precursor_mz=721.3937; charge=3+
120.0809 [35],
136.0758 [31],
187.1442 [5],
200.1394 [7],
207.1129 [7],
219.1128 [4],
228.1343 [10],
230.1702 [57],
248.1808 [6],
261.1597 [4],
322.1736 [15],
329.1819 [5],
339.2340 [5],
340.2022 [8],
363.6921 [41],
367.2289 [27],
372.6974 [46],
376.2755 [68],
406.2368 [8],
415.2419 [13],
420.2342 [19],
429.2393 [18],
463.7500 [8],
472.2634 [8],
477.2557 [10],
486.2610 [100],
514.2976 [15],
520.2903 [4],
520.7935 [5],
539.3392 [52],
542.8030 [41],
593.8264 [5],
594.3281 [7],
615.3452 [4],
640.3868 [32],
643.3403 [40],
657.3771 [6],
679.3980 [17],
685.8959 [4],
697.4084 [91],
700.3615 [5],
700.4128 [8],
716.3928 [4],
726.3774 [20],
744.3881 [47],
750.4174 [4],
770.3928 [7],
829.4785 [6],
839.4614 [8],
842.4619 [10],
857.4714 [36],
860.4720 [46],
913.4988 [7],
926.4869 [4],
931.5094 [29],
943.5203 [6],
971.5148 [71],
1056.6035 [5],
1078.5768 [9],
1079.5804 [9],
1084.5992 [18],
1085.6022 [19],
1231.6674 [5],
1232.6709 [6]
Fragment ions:
| m/z | ion |
|---|---|
| 376.2755 | y1 |
| 539.3392 | y2 |
| 640.3868 | y3 |
| 697.4084 | y4 |
| 860.4720 | y5 |
| 931.5094 | y6 |
| 1078.5768 | y7 |
| 367.2289 | b1 |
| 514.2976 | b2 |
| 643.3403 | b3 |
| 322.1736 | b3^2+ |
| 744.3881 | b4 |
| 372.6974 | b4^2+ |
| 857.4714 | b5 |
| 429.2393 | b5^2+ |
| 971.5148 | b6 |
| 486.2610 | b6^2+ |
| 1084.5992 | b7 |
| 542.8030 | b7^2+ |
| 1231.6674 | b8 |
| 679.3980 | y4-H2O |
| 340.2022 | y4-H2O^2+ |
| 842.4619 | y5-H2O |
| 913.4988 | y6-H2O |
| 726.3774 | b4-H2O |
| 363.6921 | b4-H2O^2+ |
| 839.4614 | b5-H2O |
| 420.2342 | b5-H2O^2+ |
| 477.2557 | b6-H2O^2+ |
| 339.2340 | a1 |
| 615.3452 | a3 |
| 716.3928 | a4 |
| 829.4785 | a5 |
| 943.5203 | a6 |
| 1056.6035 | a7 |
| 200.1394 | int(LN-CO) |
| 219.1128 | int(FA) |
| 228.1343 | int(LN) |
| 261.1597 | int(LF) |
| 329.1819 | int(TLN) |
| 120.0809 | immonium F |
| 136.0758 | immonium Y |
| 230.1702 | cleaved tag |
| 1079.5804 | y7 M+1 |
| 1085.6022 | b7 M+1 |
| 1232.6709 | b8 M+1 |
Ranking:
- (tmt)-HFETLNLFAYGTYK(tmt), probability 99%
PTMs: a TMT 6/10/11-plex tag on the N-terminus and a TMT 6/10/11-plex tag on K14; Theoretical neutral mass: 2161.1614 Da; Precursor mass error: -1.0 ppm; Backbone bonds with an ion: 13 of 13; Protein match: COP9 signalosome complex subunit 7 (CSN7, Q9V4S8); Residues: 71-84; Protein's organism: Drosophila melanogaster; Precursor neutral mass: 2161.159 Da; Stretches of unproven order: none

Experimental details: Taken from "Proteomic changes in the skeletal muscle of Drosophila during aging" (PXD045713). Taxonomy: Drosophila melanogaster. The sample: run type: fraction series; strain: w1118; material: thorax (skeletal muscle), male; mixed conditions: age 1 week and 8 weeks; fraction: 13. The digestion used trypsin. Fragment spectra were generated by HCD and measured on Orbitrap Fusion.